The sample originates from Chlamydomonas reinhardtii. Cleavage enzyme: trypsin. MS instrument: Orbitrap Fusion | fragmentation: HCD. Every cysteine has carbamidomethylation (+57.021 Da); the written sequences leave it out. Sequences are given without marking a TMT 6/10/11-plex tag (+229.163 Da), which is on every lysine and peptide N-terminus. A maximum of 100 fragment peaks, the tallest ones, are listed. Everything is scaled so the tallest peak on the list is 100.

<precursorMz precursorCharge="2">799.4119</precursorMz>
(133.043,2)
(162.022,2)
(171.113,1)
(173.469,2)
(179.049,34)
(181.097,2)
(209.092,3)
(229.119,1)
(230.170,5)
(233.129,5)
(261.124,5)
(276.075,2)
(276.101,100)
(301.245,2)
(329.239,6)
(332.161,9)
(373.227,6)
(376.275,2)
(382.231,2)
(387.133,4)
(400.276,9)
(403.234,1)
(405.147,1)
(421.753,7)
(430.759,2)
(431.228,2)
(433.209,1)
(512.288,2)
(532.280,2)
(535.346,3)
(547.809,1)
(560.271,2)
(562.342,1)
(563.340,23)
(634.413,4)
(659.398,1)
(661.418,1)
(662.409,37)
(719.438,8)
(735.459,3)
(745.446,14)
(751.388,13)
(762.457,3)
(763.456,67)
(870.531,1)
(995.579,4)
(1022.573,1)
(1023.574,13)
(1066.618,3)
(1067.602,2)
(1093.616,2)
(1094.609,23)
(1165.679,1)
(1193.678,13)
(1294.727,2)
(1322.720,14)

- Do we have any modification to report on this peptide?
  No modification to report.

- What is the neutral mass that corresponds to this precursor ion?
  Taking the proton mass 1.00728 off the m/z and then multiplying by 2 gives 1596.809 Da.

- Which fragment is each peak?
  imm. C(cam) 133.043, AV internal 171.113, y1 179.049, VE internal 229.119, whole tag 230.170, PY-CO internal 233.129, PY internal 261.124, y2 276.101, a1 301.245, b1 329.239, PYA internal 332.161, y3-H2O 387.133, b2 400.276, y3 405.147, PYAV internal 431.228, TPYA internal 433.209, a3 535.346, PYAVE internal 560.271, b3 563.340, a4 634.413, b4 662.409, a5 735.459, b5-H2O 745.446, b5 763.456, a7 995.579, b7 1023.574, a8 1066.618, b8 1094.609, a9 1165.679, b9 1193.678, a10 1294.727, b10 1322.720

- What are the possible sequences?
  {"VAYVTPYAVEPC": "very strong, 99%"}